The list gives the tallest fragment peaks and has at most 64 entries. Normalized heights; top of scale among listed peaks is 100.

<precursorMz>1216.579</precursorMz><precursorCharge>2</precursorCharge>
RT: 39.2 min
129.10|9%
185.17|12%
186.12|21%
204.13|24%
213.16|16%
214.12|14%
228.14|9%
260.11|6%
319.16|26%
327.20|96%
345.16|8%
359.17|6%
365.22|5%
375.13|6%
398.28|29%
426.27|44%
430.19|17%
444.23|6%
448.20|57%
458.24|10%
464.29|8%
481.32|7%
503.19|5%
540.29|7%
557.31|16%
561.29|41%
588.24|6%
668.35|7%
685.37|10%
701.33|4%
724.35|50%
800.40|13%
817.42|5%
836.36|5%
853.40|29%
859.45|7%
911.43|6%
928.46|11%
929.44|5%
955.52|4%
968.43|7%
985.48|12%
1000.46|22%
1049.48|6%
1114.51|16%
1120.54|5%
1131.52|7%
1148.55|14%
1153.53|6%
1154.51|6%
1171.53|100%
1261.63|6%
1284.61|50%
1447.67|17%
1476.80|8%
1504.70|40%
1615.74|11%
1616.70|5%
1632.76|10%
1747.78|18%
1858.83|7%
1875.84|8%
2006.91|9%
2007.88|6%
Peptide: VLNVMQDQGYIGNFEYIEDGK, high, 99%
Modifications: none | Monoisotopic mass: 2431.1366 Da | Intensity explained: 91% | Cleavages seen: 18 of 20 | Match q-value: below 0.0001 | Protein: Small ribosomal subunit protein uS8 (rps8, Q6LXD8) | Location: 37-57
Ions assigned: 129.10 y(1)-H2O | 185.17 a(2) | 186.12 y(2)-H2O | 204.13 y(2) | 213.16 b(2) | 214.12 int. NV | 228.14 int. LN | 260.11 int. MQ | 319.16 y(3) | 327.20 b(3) | 345.16 int. NVM | 359.17 int. VMQ | 375.13 int. MQD | 398.28 a(4) | 426.27 b(4) | 430.19 y(4)-H2O | 448.20 y(4) | 458.24 int. LNVM | 503.19 int. MQDQ | 540.29 b(5)-NH3 | 557.31 b(5) | 561.29 y(5) | 668.35 b(6)-NH3 | 685.37 b(6) | 724.35 y(6) | 800.40 b(7) | 836.36 y(7)-NH3 | 853.40 y(7) | 911.43 b(8)-NH3 | 928.46 b(8) | 985.48 b(9) | 1000.46 y(8) | 1114.51 y(9) | 1120.54 a(10) | 1131.52 b(10)-NH3 | 1148.55 b(10) | 1153.53 y(10)-H2O | 1154.51 y(10)-NH3 | 1171.53 y(10) | 1261.63 b(11) | 1284.61 y(11) | 1447.67 y(12) | 1504.70 y(13) | 1615.74 y(14)-NH3 | 1632.76 y(14) | 1747.78 y(15) | 1858.83 y(16)-NH3 | 1875.84 y(16)

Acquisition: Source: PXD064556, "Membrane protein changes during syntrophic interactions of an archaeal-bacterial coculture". Species in the dataset: Nitratidesulfovibrio vulgaris str. Hildenborough and Methanococcus maripaludis S2. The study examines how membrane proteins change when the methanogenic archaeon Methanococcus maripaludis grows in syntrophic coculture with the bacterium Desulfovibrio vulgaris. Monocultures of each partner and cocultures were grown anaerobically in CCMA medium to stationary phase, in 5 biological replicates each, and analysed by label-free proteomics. The sample: treatment: monoculture; material: whole cells; medium: CCMA medium, anaerobic, 37 °C; time: stationary phase. Peptides were produced with trypsin as the protease. How were the spectra acquired? On Orbitrap Exploris 480, using HCD.